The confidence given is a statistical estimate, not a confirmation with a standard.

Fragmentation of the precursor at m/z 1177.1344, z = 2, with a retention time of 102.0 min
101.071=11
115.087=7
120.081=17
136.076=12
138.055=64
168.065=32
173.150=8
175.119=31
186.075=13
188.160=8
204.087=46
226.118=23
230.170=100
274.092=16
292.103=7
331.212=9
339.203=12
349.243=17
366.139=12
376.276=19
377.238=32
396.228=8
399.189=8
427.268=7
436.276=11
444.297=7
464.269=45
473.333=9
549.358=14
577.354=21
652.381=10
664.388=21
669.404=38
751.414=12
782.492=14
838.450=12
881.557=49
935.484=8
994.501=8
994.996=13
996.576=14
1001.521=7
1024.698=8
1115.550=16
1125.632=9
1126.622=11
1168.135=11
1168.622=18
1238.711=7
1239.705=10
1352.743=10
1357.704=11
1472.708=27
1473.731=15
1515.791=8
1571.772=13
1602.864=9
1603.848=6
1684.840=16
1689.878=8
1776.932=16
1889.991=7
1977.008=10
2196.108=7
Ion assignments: [(175.12, "y(1) +R"), (331.21, "y(3) +GV"), (444.30, "y(4) +L"), (669.40, "y(6) +PQ"), (782.49, "y(7) +L"), (881.56, "y(8) +V"), (996.58, "y(9) +D"), (1125.63, "y(10) +E"), (1238.71, "y(11) +L"), (1352.74, "y(12) +N"), (1515.79, "y(13) +Y"), (1602.86, "y(14) +S"), (1689.88, "y(15) +S"), (1776.93, "y(16) +S"), (1889.99, "y(17) +I"), (1977.01, "y(18) +S"), (377.24, "b(1) +(+229.16)-F"), (464.27, "b(2) +S"), (577.35, "b(3) +I"), (664.39, "b(4) +S"), (751.41, "b(5) +S"), (838.45, "b(6) +S"), (1001.52, "b(7) +Y"), (1115.55, "b(8) +N"), (1357.70, "b(10) +LE"), (1472.71, "b(11) +D"), (1571.77, "b(12) +V"), (1684.84, "b(13) +L"), (427.27, "y(4)-NH3"), (652.38, "y(6)-NH3"), (349.24, "a(1)"), (436.28, "a(2)"), (549.36, "a(3)"), (1168.14, "parent-H2O^2"), (1168.62, "parent-NH3^2"), (226.12, "int PQ"), (339.20, "int LPQ"), (101.07, "immonium Q"), (120.08, "immonium F"), (136.08, "immonium Y"), (230.17, "whole tag"), (1239.71, "y(11)+i")]
Rank 1: (+229.16)-FSISSSYNLEDVLPQLGVR
Assignment confidence: near certain, 99%
Modified residues: a TMT 6/10/11-plex tag on the N-terminus
Molecular formula: C103[13C]4H170N25[15N]O33
Precursor mass error: +0.6 ppm
Bonds covered: 16 of 18
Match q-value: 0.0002
Protein: Serpin family A member 3 (SERPINA3, A0A8P0NIS8)
Residues: 317-335
Organism: Canis lupus
Precursor neutral mass: 2352.254 Da
Stretches of unproven order: P14-Q15, G17-V18

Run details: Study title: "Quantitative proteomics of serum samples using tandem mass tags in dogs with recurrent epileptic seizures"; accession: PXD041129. Source organism: Canis lupus. The sample: material: serum. Digest: trypsin. The spectra were recorded on Q Exactive.